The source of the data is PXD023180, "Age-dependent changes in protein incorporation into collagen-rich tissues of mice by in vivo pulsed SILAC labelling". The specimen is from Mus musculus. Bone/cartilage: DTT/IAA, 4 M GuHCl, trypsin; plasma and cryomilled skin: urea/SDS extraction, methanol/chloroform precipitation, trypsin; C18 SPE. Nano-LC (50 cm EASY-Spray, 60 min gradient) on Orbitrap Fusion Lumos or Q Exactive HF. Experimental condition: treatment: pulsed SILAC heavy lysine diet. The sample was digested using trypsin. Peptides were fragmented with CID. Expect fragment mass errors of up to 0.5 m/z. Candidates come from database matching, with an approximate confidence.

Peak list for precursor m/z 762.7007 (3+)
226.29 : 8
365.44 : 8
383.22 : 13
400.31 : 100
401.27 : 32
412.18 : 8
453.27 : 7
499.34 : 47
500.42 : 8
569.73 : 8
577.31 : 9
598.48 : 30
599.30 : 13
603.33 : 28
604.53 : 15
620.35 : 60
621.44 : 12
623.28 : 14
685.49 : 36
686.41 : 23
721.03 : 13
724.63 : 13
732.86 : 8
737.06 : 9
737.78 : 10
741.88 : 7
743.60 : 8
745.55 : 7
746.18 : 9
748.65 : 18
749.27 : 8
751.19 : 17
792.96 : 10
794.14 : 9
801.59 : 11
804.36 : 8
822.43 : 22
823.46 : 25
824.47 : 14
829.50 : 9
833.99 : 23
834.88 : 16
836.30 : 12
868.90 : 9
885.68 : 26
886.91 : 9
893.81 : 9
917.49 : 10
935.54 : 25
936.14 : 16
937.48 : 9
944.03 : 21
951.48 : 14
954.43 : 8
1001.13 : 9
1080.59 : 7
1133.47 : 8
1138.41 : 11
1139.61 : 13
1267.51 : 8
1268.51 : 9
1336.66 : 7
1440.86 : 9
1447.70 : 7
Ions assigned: 400.31 is y3; 499.34 is y4; 598.48 is y5; 685.49 is y6; 822.43 is y7; 951.48 is y8; 1080.59 is y9; 569.73 is y10 2+; 1440.86 is y13; 721.03 is y13 2+; 833.99 is y15 2+; 620.35 is b5; 732.86 is b13 2+; 801.59 is b14 2+; 944.03 is b17 2+; 383.22 is y3-NH3; 1336.66 is y12-NH3; 603.33 is b5-NH3; 829.50 is b7-NH3; 1447.70 is b13-NH3; 885.68 is b16-H2O 2+; 401.27 is y3 iso1; 500.42 is y4 iso1; 599.30 is y5 iso1; 621.44 is b5 iso1
Top candidate: (+43.01)-RSPVHPESSEGEEHSVVPQR (80%)
Neutral mass: 2285.080 Da